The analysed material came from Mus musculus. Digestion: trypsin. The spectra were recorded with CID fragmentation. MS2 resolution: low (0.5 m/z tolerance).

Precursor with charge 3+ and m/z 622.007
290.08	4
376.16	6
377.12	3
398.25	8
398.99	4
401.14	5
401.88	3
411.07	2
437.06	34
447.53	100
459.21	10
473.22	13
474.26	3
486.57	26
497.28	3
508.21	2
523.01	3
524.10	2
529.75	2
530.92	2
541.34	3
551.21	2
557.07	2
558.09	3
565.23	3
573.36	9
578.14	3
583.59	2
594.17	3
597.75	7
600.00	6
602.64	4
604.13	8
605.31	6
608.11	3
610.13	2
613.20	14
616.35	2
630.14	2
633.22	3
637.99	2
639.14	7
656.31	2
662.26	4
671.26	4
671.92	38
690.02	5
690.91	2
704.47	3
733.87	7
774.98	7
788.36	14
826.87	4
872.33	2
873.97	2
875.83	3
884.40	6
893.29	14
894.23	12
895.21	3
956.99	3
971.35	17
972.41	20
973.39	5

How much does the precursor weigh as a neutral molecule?
By the relation M = (m/z − 1.00728) × 3, M is 1862.999 Da.

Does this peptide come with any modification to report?
Yes. To report: a TMT 6/10/11-plex tag on the N-terminus, oxidation on M4, phosphorylation on S12 and a TMT 6/10/11-plex tag on K13.

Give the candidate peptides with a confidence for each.
(tmt)-EVPM(ox)VAVPPVGS(ph)K(tmt), 0.95

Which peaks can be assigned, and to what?
376.16: y1; 893.29: y6; 447.53: y6²⁺; 872.33: b6; 437.06: b6²⁺; 971.35: b7; 486.57: b7²⁺; 398.25: y6-H3PO4²⁺